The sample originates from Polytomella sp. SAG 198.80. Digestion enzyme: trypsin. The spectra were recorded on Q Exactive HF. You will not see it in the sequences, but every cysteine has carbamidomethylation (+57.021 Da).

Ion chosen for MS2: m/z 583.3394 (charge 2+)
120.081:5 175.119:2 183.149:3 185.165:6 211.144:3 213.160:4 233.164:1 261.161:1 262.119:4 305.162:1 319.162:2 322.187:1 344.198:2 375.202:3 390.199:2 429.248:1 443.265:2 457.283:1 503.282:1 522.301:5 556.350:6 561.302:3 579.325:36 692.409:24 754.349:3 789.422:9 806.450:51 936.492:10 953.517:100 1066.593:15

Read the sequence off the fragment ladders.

The precursor has m/z 583.3394 and charge 2+, which gives a neutral mass of 1164.664 Da.

The y ions, taken from the C-terminus, build up from water plus a proton (19.018):
y1 175.119: +156.101 = R
y2 322.187: +147.068 = F
y4 522.301: +200.114 = a gap that may be L/I + S, or T + V (this step gives no order)
y5 579.325: +57.024 = G
y6 692.409: +113.084 = L/I
y7 806.450: +114.041 = N
y8 953.517: +147.067 = F
y9 1066.593: +113.076 = L/I
Final y -> MH+: 99.08 = V

Sequence with mass gaps: VLFNLG[gap 200.114]FR. Each L may be isoleucine.

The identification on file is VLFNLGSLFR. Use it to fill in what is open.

200.114 Da is SL, whose residues add up to 200.116.
Its calculated mass is 1164.666 Da, and the precursor gives 1164.664.

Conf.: secure
Marked peaks: 953.517 y8, 806.450 y7, 579.325 y5, 692.409 y6, 1066.593 y9, 936.492 y8-NH3, 789.422 y7-NH3, 185.165 a2, 522.301 y4, 120.081 imm(F), 213.160 b2, 262.119 internal FN, 375.202 internal LFN, 175.119 y1, 233.164 internal LF-CO, 322.187 y2, 305.162 y2-NH3, 261.161 internal LF